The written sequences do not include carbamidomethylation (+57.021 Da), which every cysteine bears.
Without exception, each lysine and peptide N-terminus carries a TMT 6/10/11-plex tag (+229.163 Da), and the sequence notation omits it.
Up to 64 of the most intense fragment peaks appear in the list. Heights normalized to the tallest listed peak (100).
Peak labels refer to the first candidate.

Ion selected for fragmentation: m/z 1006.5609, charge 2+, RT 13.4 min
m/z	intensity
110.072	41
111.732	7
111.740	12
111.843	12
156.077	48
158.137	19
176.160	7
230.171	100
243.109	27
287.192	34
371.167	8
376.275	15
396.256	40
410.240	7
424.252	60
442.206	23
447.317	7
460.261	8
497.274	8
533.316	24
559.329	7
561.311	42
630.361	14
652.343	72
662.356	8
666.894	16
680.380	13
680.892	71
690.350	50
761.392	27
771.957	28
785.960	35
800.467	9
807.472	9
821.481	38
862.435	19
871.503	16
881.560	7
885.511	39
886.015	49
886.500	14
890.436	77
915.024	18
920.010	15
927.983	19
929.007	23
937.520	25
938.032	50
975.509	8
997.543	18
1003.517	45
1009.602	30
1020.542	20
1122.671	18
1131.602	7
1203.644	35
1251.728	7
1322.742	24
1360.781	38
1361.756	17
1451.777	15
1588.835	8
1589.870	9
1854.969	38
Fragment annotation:
imm(H) 110.072
y1 156.077
whole tag 230.171
y2 243.109
b1 287.192
y3 371.167
a2 396.256
int. PLAQ 410.240
b2 424.252
y4 442.206
int. PLAQS 497.274
a3 533.316
b3 561.311
y6 652.343
a4 662.356
b8^2+ 680.892
b4 690.350
b5 761.392
b10^2+ 785.960
b11^2+ 821.481
a6 862.435
b12^2+ 885.511
b12^2+ M+1 886.015
b6 890.436
b7 1003.517
y7 1009.602
y9 1251.728
b8 1360.781
Peptide matches:
1. GHHEAEIKPLAQSH: 55%
2. GHHEAELKPLAQSH: 40%
Leucine and isoleucine cannot be told apart here.
Observed mass: 2011.107 Da

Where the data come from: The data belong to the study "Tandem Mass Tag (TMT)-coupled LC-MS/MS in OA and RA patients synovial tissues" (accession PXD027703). Sample: Homo sapiens. Recorded for this sample: run type: fraction series; material: synovial tissue; mixed groups: rheumatoid arthritis pools and osteoarthritis pools; extract: high pH reversed-phase peptide fraction. The digestion used trypsin. Tandem mass spectra were obtained on Q Exactive by means of HCD fragmentation.